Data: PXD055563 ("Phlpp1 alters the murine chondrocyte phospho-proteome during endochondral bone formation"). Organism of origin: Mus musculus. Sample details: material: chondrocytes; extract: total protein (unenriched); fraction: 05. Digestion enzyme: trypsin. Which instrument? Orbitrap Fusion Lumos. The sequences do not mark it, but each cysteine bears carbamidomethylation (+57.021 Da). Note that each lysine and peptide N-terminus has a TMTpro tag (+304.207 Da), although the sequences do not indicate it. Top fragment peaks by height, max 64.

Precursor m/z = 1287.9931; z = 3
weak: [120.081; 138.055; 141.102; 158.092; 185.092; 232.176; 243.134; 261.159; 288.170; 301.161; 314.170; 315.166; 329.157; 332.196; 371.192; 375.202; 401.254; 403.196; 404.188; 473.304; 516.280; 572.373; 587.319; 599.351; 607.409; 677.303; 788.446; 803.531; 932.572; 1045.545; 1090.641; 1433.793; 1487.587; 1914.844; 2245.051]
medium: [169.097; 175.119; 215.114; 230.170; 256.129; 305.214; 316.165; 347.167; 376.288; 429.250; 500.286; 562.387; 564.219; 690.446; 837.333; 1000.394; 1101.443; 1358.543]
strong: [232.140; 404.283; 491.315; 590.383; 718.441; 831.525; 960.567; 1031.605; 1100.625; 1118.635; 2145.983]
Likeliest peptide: VSVQLEASPAFLAVPEKEQETYCICGN(deam)GR 0.99
Modified residues: deamidation on N27; Intensity explained: 94%; Bond coverage: 22 of 28; Organism: Bos taurus; Order not shown by the fragments: P9-F11, L12-A13, P15-K17, Q19-E20
Assignments: y1 +R 175.119, y2 +G 232.140, y3 +N(deam) 347.167, y4 +G 404.188, y5 +C 564.219, y6 +I 677.303, y7 +C 837.333, y8 +Y 1000.394, y9 +T 1101.443, y11 +QE 1358.543, y12 +E 1487.587, y15 +PEK 2145.983, y16 +V 2245.051, b1 +V 404.283, b2 +S 491.315, b3 +V 590.383, b4 +Q 718.441, b5 +L 831.525, b6 +E 960.567, b7 +A 1031.605, b8 +S 1118.635, b11 +PAF 1433.793, y1-NH3 158.092, y2-NH3 215.114, y3-H2O 329.157, b2-H2O 473.304, b3-H2O 572.373, b8-H2O 1100.625, a1 376.288, a3 562.387, a4 690.446, a5 803.531, a6 932.572, a8 1090.641, internal PA-CO 141.102, internal PA 169.097, internal SP 185.092, internal LE 243.134, internal ASP 256.129, internal FL 261.159, internal LEA 314.170, internal SVQ 315.166, internal PAF 316.165, internal AFL 332.196, internal QLE 371.192, internal SPAF 403.196, internal PAFL 429.250, internal PAFLA 500.286, internal PAFLAV 599.351, internal PEKE 788.446, internal PEKEQE 1045.545, Imm-F 120.081, cleaved tag 305.214